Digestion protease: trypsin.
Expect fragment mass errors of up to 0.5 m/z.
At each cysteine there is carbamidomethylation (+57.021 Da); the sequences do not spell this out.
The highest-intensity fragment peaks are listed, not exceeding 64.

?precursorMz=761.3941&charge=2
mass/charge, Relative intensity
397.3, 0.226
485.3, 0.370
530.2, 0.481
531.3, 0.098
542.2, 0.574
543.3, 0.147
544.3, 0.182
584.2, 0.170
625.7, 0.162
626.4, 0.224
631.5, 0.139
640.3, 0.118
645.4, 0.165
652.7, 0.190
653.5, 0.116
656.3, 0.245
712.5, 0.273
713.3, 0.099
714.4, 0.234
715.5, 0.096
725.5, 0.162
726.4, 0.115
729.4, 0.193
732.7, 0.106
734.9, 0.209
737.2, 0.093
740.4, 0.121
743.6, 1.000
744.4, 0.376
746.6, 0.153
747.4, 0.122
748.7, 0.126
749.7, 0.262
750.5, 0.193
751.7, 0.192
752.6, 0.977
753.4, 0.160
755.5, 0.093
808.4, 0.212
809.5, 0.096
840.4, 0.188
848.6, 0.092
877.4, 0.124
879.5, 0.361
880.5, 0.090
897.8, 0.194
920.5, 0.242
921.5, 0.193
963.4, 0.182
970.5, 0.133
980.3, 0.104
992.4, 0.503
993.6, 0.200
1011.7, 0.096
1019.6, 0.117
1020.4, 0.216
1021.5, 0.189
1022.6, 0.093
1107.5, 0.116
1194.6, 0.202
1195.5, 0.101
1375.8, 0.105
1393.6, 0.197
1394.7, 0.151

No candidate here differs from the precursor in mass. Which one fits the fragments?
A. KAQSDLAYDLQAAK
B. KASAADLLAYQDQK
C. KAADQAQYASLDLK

A
How many b and y ions match? 12 for A, 4 for B and 6 for C.

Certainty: 0.90
Interpreted peaks:
- 530.2: b5+ or y5+
- 626.4: b6-NH3+
- 645.4: y6+
- 714.4: b7+
- 715.5: b7+ isotope
- 752.6: prec-H2O++
- 808.4: y7+
- 809.5: y7+ isotope
- 877.4: b8+
- 879.5: y8+
- 880.5: y8+ isotope
- 992.4: y9+ or b9+
- 1107.5: y10+
- 1194.6: y11+
- 1195.5: y11+ isotope
- 1393.6: y13+
- 1394.7: y13+ isotope